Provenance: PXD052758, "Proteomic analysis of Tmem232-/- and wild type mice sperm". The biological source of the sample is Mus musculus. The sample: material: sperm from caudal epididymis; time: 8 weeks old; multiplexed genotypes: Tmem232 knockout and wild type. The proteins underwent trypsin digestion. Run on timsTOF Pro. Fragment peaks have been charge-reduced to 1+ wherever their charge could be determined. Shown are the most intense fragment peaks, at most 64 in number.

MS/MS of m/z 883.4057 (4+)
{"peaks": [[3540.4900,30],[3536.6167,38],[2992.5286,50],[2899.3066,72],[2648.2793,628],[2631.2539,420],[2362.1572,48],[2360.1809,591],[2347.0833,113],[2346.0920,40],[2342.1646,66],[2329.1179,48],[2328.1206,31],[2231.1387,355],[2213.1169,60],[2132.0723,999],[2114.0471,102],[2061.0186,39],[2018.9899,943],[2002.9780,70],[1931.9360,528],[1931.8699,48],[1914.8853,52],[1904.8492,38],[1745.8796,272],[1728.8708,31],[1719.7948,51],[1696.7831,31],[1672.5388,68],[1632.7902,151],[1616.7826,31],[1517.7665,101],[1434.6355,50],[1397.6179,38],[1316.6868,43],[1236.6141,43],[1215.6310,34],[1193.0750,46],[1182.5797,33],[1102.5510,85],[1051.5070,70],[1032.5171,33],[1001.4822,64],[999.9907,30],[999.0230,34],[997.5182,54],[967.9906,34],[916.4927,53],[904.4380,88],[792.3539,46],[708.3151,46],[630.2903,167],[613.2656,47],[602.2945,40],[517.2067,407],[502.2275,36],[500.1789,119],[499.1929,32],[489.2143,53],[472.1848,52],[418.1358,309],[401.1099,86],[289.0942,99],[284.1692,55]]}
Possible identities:
1. LDGMDDDPSTVGPVSIPDTEWIMTHEEHHAAK (60%)
Observed mass: 3529.594 Da
Peak assignments: 1193.0750 -> y21(2+), 1696.7831 -> b17, 1719.7948 -> y14, 1931.8699 -> y16, 2328.1206 -> y20, 2329.1179 -> y20 isotope